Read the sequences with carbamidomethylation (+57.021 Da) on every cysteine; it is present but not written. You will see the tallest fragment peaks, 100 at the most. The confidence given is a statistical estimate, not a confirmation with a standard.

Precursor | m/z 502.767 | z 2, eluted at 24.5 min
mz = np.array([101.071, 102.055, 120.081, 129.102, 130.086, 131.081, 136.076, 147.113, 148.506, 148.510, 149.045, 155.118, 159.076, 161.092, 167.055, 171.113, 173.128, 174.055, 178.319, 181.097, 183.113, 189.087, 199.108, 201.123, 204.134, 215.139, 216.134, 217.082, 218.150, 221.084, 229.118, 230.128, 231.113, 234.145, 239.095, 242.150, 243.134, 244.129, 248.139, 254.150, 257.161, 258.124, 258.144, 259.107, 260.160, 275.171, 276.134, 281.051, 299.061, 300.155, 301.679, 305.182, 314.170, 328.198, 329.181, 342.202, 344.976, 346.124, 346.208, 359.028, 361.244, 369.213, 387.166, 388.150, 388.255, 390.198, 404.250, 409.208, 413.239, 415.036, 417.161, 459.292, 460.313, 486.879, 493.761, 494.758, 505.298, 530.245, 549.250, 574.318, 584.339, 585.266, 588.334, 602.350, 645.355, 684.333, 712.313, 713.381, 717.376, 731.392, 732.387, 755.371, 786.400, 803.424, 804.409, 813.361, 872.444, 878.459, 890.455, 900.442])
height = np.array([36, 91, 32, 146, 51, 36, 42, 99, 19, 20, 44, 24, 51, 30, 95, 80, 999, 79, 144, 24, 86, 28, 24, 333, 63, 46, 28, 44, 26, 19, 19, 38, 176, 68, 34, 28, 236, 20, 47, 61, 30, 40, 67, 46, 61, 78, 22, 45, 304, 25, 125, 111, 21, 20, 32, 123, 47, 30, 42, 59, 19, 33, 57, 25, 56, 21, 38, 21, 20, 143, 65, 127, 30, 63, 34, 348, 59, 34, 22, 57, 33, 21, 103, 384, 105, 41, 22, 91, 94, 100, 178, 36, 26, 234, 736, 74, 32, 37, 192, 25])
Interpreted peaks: 101.071 Imm-Q, 102.055 Imm-E, 129.102 y1-18, 130.086 y1-17, 147.113 y1, 173.128 a2, 183.113 b2-18, 201.123 b2, 257.161 y2-18, 258.144 y2-17, 260.160 a3, 275.171 y2, 314.170 int EAL, 346.124 int SEE, 388.255 y3, 417.161 int SEEA, 459.292 y4, 493.761 parent-18^2, 588.334 y5, 717.376 y6, 786.400 y7-18, 804.409 y7
Top candidate: SLSEEALQK (near certain)
Molecular formula: C42H73N11O17
Calculated mass: 1003.5186 Da
Matched intensity: 39%
Backbone bonds with an ion: 7 of 8
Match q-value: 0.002
Stretches of unproven order: S1-L2
Probable co-eluting peptide: QFEPTVASK/2 at m/z 503.76, with 234.145 y2, 276.134 b2, 305.182 y3, 404.250 y4, 505.298 y5, 602.350 y6, 731.392 y7, 878.459 y8

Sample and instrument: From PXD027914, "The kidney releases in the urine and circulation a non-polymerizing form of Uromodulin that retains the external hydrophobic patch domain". Recorded for this sample: organism: Homo sapiens; method: Orbitrap Fusion Lumos, trypsin digest, EThcD. The protein sample was treated with trypsin for digestion. Fragmentation mode: HCD.